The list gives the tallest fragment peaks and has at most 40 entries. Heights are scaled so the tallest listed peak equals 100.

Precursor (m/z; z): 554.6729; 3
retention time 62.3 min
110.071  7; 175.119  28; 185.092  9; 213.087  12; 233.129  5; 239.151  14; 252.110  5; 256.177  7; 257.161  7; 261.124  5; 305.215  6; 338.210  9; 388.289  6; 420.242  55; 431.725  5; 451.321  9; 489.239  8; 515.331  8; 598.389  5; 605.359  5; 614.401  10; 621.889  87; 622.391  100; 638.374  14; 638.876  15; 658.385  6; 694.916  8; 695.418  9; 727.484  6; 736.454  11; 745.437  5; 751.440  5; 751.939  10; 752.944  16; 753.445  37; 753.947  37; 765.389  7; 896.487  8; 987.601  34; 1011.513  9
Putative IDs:
#1 [+304.2071]-DVRPYIVGAIVR (prob. 0.99)
Chemical formula: C70[13C]7H129N19[15N]2O19
Intensity explained: 64%
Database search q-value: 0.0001
Protein's organism: Mus musculus
Order not fixed by the main ion series: V2-R3, P4-Y5, G8-A9
Ions assigned: y1 at 175.119 | y5 at 515.331 | y6 at 614.401 | y7 at 727.484 | y9 at 987.601 | y11^2 at 621.889 | b1 at 420.242 | b3^2 at 338.210 | b9^2 at 638.374 | b10^2 at 694.916 | y2-18 at 256.177 | y2-17 at 257.161 | b3-17 at 658.385 | internal PY-28 at 233.129 | internal PY at 261.124 | tag ion at 305.215 | y11^2 M+1 at 622.391 | b9^2 M+1 at 638.876 | b10^2 M+1 at 695.418

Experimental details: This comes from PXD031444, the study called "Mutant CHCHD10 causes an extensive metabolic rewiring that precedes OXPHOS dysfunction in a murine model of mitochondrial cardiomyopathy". The sample comes from Mus musculus. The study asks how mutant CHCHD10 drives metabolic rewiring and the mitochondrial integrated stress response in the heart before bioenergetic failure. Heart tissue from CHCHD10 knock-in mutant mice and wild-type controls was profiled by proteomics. Recorded for this sample: material: heart. Digestion enzyme: trypsin. Measured on Orbitrap Fusion Lumos (HCD).